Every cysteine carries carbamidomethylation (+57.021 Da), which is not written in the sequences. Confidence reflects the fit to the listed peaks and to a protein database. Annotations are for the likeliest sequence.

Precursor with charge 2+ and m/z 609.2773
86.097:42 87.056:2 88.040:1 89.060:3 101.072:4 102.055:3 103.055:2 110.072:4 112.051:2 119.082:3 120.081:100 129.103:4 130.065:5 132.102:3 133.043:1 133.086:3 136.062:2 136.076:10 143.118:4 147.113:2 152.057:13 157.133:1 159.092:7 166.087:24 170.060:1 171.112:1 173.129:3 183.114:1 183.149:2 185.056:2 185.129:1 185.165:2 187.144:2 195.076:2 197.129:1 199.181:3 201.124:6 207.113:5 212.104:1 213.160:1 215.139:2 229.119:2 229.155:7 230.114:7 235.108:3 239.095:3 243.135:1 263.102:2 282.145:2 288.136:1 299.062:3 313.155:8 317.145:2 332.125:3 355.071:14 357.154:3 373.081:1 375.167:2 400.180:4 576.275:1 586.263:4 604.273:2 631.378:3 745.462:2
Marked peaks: 88.040 [imm D] | 101.072 [imm Q] | 120.081 [imm F] | 159.092 [imm W] | 166.087 [y1] | 207.113 [int(SF-CO)] | 212.104 [b2-H2O] | 230.114 [b2] | 235.108 [int(SF)] | 288.136 [int(TW)] | 313.155 [y2] | 317.145 [b3] | 357.154 [int(STW-H2O)] | 375.167 [int(STW)] | 576.275 [a5] | 586.263 [b5-H2O] | 604.273 [b5]
Best hit: TQSTWVDSFF 0.99
Chemical formula: C57H76N12O18 | Calculated monoisotopic mass: 1216.5401 Da | Matched intensity: 48% | Backbone bonds with an ion: 5 of 9 | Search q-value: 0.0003 | Protein: E3 UFM1-protein ligase 1 (Ufl1, Q8CCJ3) | Position in protein: 252-261 | Organism: Mus musculus | Precursor neutral mass: 1216.540 Da | Specificity: one end was not made by the enzyme | Order not fixed by the main ion series: T1-Q2, T4-W5, V6-S8

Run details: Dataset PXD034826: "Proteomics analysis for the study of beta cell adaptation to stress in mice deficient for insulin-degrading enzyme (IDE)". Source species: Mus musculus. Sample conditions: strain: NOD; material: pancreatic islets. Digested with trypsin. MS used: timsTOF. The software merged each recognised isotope cluster into one peak at charge 1.